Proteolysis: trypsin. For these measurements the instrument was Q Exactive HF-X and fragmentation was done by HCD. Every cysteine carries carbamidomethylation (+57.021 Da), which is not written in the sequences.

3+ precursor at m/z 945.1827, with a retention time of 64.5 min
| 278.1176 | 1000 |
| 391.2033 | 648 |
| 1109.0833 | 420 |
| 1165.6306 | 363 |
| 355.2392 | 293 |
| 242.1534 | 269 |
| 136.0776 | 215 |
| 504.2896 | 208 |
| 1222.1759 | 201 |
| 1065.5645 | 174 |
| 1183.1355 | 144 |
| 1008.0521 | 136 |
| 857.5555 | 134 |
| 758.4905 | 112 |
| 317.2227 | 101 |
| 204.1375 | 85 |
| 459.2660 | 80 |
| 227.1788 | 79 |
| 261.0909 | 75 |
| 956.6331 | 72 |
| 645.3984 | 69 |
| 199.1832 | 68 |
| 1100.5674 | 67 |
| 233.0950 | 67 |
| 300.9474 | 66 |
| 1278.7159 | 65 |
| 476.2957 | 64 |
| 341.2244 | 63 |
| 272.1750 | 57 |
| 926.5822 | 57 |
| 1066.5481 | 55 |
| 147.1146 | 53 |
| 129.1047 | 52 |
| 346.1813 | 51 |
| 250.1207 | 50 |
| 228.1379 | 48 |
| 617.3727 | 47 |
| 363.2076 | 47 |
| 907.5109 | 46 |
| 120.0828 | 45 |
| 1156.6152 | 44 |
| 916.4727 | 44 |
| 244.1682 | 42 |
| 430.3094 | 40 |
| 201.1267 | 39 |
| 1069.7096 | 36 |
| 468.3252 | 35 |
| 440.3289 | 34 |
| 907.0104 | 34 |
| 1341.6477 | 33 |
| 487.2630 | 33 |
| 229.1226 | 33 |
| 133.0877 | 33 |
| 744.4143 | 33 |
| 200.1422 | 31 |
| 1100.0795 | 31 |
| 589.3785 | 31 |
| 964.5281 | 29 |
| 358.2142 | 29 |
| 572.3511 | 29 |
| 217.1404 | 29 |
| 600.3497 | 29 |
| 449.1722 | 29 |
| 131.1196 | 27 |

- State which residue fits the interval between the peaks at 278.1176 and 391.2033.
  Gap: 113.0857 | Match: leucine or isoleucine (L/I) | Residue mass: 113.0841

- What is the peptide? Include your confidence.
  YNIILSN[+0.9840]SDNNEEKELVVLNTLLGK
Estimated confidence: strong, 90%

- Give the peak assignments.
  147.1146 [y1], 204.1375 [y2], 317.2227 [y3], 430.3094 [y4], 645.3984 [y6], 758.4905 [y7], 857.5555 [y8], 956.6331 [y9], 1069.7096 [y10], 907.0104 [y16²⁺], 964.5281 [y17²⁺], 1008.0521 [y18²⁺], 1065.5645 [y19²⁺], 1109.0833 [y20²⁺], 1165.6306 [y21²⁺], 1222.1759 [y22²⁺], 1278.7159 [y23²⁺], 278.1176 [b2], 391.2033 [b3], 504.2896 [b4], 617.3727 [b5], 129.1047 [y1-H2O], 1100.0795 [y20-H2O²⁺], 1100.5674 [y20-NH3²⁺], 1156.6152 [y21-H2O²⁺], 261.0909 [b2-NH3], 487.2630 [b4-NH3], 600.3497 [b5-NH3], 250.1207 [a2], 363.2076 [a3], 476.2957 [a4], 589.3785 [a5], 199.1832 [int II-CO], 200.1422 [int NI-CO], 201.1267 [int LS], 227.1788 [int II], 228.1379 [int NI], 341.2244 [int NII], 136.0776 [Imm-Y], 907.5109 [y16²⁺+i]